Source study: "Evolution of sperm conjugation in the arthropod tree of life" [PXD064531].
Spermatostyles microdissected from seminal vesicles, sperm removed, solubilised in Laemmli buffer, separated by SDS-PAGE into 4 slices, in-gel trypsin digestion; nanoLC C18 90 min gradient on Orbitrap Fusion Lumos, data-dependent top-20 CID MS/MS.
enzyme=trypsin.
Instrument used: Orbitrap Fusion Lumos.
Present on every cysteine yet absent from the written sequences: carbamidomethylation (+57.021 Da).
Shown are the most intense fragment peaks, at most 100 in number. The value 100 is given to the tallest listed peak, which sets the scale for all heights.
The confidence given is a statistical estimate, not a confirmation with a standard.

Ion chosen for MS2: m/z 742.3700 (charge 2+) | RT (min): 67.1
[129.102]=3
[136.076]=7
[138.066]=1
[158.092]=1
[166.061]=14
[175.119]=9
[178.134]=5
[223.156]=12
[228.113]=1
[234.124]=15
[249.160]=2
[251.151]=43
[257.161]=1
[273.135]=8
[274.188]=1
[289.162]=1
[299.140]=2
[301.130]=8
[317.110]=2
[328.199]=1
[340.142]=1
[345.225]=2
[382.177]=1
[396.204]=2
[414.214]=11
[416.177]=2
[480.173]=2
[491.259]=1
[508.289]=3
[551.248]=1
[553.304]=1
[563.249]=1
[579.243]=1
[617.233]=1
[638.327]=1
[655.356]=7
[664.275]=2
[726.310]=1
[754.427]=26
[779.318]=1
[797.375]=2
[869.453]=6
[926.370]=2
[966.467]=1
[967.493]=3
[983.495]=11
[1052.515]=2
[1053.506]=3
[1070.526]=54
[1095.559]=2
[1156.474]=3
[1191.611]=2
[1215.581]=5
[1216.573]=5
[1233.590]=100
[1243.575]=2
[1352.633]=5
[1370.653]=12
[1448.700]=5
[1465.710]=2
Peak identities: y1 +R = 175.119; y2 +V = 274.188; y3 +A = 345.225; y4 +Y = 508.289; y5 +F = 655.356; y6 +V = 754.427; y7 +D = 869.453; y8 +N = 983.495; y9 +S = 1070.526; y10 +Y = 1233.590; y11 +H = 1370.653; b2 +LH = 251.151; b3 +Y = 414.214; y1-NH3 = 158.092; y2-NH3 = 257.161; y3-NH3 = 328.199; y4-NH3 = 491.259; y5-NH3 = 638.327; y8-NH3 = 966.467; y9-H2O = 1052.515; y9-NH3 = 1053.506; y10-H2O = 1215.581; y10-NH3 = 1216.573; y11-H2O = 1352.633; b3-H2O = 396.204; a2 = 223.156; HY-CO internal = 273.135; HY internal = 301.130; SND internal = 317.110; FYA internal = 382.177; SNDV internal = 416.177; YSND internal = 480.173; imm. Y = 136.076
Sequence: LHYSNDVFYAVR [99%]
Theoretical neutral mass: 1482.7256 Da
Error: -0.1 ppm
From protein: GST N-terminal domain-containing protein (g.30810, A0A1B6FNF3)
Order not shown by the fragments: none